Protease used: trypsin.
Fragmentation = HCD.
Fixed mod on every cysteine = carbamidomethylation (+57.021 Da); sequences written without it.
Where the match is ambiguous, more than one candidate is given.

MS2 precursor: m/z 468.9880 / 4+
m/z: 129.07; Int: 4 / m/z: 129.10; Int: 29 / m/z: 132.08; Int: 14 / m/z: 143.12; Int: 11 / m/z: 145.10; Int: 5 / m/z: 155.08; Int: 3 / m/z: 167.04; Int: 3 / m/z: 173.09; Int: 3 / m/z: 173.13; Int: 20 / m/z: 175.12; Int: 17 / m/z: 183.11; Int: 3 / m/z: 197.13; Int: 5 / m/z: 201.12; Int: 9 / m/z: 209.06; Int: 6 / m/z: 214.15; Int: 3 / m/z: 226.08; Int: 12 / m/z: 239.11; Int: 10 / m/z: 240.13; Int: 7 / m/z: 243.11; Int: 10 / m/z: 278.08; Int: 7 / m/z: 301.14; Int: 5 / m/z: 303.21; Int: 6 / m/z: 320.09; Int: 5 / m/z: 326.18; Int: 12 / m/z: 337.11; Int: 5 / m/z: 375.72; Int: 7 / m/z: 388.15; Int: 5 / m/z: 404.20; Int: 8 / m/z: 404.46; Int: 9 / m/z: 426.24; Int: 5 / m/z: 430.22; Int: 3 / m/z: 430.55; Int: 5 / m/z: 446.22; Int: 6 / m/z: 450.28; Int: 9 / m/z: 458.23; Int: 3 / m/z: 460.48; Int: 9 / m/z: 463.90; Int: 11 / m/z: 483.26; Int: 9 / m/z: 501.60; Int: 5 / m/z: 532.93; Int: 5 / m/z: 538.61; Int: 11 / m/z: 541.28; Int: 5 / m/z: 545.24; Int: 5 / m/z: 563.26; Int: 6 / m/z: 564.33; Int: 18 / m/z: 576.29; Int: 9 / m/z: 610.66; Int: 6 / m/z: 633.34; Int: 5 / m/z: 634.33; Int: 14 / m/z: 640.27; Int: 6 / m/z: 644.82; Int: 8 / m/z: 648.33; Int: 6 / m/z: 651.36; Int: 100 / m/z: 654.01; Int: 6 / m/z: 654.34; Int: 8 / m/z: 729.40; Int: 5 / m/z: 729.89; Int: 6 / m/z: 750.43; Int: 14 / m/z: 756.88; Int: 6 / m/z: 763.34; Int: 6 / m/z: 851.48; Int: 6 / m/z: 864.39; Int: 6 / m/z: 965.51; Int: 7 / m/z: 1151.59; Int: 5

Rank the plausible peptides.
  NQQITHAN(+0.98)NTVSNFKR: 95%

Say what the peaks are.
175.12 = y1+ | 303.21 = y2+ | 450.28 = y3+ | 564.33 = y4+ | 651.36 = y5+ | 326.18 = y5++ | 750.43 = y6+ | 375.72 = y6++ | 851.48 = y7+ | 426.24 = y7++ | 965.51 = y8+ | 483.26 = y8++ | 576.29 = y10++ | 644.82 = y11++ | 430.22 = y11+++ | 463.90 = y12+++ | 501.60 = y13+++ | 243.11 = b2+ | 633.34 = y5-H2O+ | 634.33 = y5-NH3+ | 226.08 = b2-NH3+ | 173.13 = TV-CO internal | 183.11 = TV-H2O internal | 201.12 = TV internal | 239.11 = TH internal